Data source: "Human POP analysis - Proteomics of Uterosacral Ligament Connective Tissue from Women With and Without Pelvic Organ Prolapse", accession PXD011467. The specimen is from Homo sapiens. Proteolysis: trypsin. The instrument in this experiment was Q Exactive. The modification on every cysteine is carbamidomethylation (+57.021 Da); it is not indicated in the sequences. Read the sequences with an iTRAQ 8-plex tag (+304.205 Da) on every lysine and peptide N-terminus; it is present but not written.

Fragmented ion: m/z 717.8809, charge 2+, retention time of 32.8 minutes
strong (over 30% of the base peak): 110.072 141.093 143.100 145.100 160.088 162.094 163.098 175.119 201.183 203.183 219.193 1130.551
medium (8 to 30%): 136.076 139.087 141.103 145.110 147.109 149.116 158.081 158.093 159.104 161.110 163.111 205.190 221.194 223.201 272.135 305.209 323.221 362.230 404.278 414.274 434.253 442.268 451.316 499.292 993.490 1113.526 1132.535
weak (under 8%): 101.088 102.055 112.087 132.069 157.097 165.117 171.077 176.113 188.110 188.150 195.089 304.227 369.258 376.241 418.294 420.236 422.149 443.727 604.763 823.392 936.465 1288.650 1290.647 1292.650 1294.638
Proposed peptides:
  HGINCFINR	0.99
Mods: only the fixed ones | Molecular formula: C55[13C]7H99N20[15N]O16S | Theoretical neutral mass: 1433.7505 Da | Mass error: -2.2 ppm | Protein match: T-complex protein 1 subunit beta (CCT2, P78371) | Position in protein: 285-293 | Taxon: Homo sapiens | Precursor neutral mass: 1433.747 Da
Ions assigned:
110.072  immonium H
112.087  immonium R-NH3
158.093  y(1)-NH3+
175.119  y(1)+
272.135  y(2)-NH3+
305.209  intact tag
414.274  a(1)+
442.268  b(1)+
443.727  b(5)++
499.292  b(2)+
823.392  y(6)+
936.465  y(7)+
993.490  y(8)+